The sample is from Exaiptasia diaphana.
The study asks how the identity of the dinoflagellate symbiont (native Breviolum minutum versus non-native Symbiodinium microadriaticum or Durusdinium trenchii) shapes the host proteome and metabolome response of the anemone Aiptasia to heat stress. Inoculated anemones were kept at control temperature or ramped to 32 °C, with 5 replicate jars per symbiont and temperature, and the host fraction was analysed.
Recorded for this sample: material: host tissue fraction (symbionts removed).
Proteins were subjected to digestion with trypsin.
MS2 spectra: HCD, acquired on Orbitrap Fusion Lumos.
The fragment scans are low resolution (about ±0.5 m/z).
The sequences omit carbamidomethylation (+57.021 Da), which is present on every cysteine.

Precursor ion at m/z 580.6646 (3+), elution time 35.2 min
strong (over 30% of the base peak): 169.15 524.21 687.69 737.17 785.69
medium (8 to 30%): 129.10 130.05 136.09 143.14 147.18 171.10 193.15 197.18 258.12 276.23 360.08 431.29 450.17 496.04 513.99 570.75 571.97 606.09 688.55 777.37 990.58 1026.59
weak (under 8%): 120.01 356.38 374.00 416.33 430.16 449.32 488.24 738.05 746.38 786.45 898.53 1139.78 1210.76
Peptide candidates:
#1 VAPVYAIGVRPNVQEK: 99%
Formula: C79H130N22O22; Theoretical neutral mass: 1738.9730 Da; Error: -0.6 ppm; Protein: Uncharacterized protein (A0A913YK56); Protein's organism: Exaiptasia diaphana; Neutral mass: 1738.972 Da; Residues the ladder does not order: V1-A2, I7-Q14
Fragment annotation: y12(2+) at 687.69 | y13(2+) at 737.17 | y14(3+) at 524.21 | y14(2+) at 785.69 | a2 at 143.14 | y11(2+) at 606.09 | y1-H2O at 129.10 | y10(2+) at 570.75 | y9 or b10 at 1026.59 | immonium Y at 136.09 | b2 at 171.10 | y2 at 276.23 | y2-H2O at 258.12 | y1 at 147.18 | y9(2+) or b10(2+) at 513.99 | y11 at 1210.76 | y10 at 1139.78